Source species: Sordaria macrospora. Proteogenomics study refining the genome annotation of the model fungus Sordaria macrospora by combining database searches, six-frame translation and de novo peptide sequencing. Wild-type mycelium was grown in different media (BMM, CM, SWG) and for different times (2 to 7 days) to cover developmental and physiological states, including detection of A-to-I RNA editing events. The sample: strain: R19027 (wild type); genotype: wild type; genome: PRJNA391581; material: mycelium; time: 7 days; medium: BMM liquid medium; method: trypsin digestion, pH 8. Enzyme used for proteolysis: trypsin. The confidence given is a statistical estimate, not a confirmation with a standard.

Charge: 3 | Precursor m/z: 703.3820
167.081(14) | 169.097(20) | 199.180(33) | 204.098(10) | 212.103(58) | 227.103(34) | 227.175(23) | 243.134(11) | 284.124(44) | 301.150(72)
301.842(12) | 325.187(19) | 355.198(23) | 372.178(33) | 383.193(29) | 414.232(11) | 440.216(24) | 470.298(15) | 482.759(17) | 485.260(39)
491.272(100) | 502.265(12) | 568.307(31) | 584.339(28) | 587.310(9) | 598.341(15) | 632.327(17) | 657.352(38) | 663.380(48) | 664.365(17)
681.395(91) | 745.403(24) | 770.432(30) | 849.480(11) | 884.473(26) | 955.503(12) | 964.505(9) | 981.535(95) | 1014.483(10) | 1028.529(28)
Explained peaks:
mz,ion
204.098,y2 +AN
301.150,y3 +P
414.232,y4 +L
657.352,y6 +DK
770.432,y7 +L
884.473,y8 +N
981.535,y9 +P
491.272,y9^2
227.175,b2 +LL
485.260,b4 +EE
598.341,b5 +I
745.403,b6 +F
1028.529,b9 +PEG
284.124,y3-NH3
964.505,y9-NH3
482.759,y9-NH3^2
199.180,a2
169.097,PA internal
212.103,PN internal
227.103,PE internal
243.134,LE internal
325.187,PNL internal
372.178,LEE internal
383.193,PEGV internal
440.216,PNLD internal
470.298,LDKL internal
568.307,PNLDK internal
681.395,PNLDKL internal
Proposed sequence: LLEEIFPEGVPNLDKLPAN
Est. probability: 99%
PTMs: none
Molecular formula: C97H154N22O30
Calculated monoisotopic mass: 2107.1201 Da
Mass error: +1.9 ppm
Intensity explained: 82%
Bonds covered: 12 of 18
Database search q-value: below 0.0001
Source protein: Transcription initiation factor IIB (SMACR_00825, A0A8S8ZXG2)
Residues: 330-348